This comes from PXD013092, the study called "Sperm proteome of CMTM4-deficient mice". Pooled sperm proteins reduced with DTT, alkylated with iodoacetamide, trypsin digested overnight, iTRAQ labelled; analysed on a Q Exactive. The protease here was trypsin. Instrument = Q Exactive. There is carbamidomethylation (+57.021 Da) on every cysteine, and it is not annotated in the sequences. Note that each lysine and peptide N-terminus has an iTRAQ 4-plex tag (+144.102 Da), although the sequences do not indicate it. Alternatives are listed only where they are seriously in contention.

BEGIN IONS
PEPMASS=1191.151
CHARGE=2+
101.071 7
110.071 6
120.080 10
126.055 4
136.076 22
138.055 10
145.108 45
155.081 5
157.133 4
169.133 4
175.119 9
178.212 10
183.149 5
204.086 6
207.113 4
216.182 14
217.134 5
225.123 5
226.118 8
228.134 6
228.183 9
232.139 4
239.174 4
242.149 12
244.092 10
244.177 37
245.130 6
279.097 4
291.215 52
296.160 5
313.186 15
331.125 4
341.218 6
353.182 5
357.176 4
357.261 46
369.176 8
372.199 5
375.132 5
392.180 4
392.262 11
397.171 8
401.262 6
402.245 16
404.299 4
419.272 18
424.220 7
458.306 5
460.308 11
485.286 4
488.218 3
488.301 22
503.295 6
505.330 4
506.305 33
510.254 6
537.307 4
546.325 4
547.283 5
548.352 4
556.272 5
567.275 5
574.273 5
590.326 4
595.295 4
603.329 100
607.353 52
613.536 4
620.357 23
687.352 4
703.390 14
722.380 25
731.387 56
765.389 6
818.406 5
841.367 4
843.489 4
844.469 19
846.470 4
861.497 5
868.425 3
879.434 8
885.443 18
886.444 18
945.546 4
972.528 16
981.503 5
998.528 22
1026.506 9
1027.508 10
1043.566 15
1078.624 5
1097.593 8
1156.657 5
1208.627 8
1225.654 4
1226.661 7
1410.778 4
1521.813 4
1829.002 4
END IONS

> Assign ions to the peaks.
291.215 y1
419.272 y2
506.305 y3
607.353 y4
722.380 y5
885.443 y6
998.528 y7
1097.593 y8
1225.654 y9
244.177 b1
357.261 b2
488.301 b3
603.329 b4
731.387 b5
844.469 b6
972.528 b7
1043.566 b8
1156.657 b9
401.262 y2-H2O
402.245 y2-NH3
590.326 y4-NH3
981.503 y7-NH3
1208.627 y9-NH3
216.182 a1
460.308 a3
703.390 a5
228.134 internal QV
242.149 internal QL
244.092 internal DQ
245.130 internal LM
279.097 internal YD
313.186 internal LQA
341.218 internal LQV
357.176 internal DQL
375.132 internal MDQ
392.180 internal LYD
488.218 internal LMDQ
101.071 immonium Q
136.076 immonium Y
145.108 cleaved tag
886.444 y6 M+1

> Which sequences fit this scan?
VLMDQLQALQVLYDTSQK (secure)

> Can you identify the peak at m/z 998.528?
The annotation at m/z 998.528 is y7, which stands for the last 7 residues (LYDTSQK), charge 1+.

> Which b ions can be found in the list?
b1, b2, b3, b4, b5, b6, b7, b8 and b9.